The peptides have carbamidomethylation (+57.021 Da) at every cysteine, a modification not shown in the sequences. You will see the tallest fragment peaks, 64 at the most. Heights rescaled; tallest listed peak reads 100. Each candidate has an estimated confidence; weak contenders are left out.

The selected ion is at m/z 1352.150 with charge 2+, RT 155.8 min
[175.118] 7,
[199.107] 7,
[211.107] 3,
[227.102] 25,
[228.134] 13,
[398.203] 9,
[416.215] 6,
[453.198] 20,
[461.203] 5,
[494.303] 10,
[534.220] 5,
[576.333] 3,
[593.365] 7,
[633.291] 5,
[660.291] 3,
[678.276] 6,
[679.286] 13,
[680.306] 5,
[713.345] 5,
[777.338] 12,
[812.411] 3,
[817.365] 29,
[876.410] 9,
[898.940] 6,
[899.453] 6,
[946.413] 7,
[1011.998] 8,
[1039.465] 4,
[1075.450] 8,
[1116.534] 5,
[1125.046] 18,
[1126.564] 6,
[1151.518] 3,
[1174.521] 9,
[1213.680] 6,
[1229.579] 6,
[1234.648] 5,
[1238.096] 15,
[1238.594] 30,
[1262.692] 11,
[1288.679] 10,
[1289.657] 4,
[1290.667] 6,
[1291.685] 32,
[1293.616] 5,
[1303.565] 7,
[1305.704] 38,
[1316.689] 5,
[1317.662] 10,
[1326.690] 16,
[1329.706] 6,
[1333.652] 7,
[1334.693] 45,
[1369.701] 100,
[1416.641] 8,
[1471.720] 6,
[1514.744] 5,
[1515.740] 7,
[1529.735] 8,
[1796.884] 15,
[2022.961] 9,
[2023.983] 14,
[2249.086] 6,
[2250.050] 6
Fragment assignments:
- 175.118: y1
- 817.365: y7
- 946.413: y8
- 1075.450: y9
- 1174.521: y10
- 1303.565: y11
- 1416.641: y12
- 1529.735: y13
- 1796.884: y16
- 898.940: y16++
- 2022.961: y18
- 1011.998: y18++
- 2249.086: y20
- 1125.046: y20++
- 1238.096: y22++
- 228.134: b2
- 1116.534: y20-NH3++
- 1229.579: y22-NH3++
- 1293.616: y23-NH3++
- 211.107: b2-NH3
- 453.198: int(PEPE)
- 1238.594: y22++ M+1
Top hit: VQPEPEPEPGLLLEVEEPGTEEER via the M+1 peak (probable)
Modified residues: none; Elemental formula: C117H184N28O45; Matched intensity: 33%; From protein: Proline-, glutamic acid- and leucine-rich protein 1 (PELP1, Q8IZL8); Residues: 995-1018; Protein's organism: Homo sapiens

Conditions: Biological source: Homo sapiens. Digestion: trypsin. Fragmentation = HCD.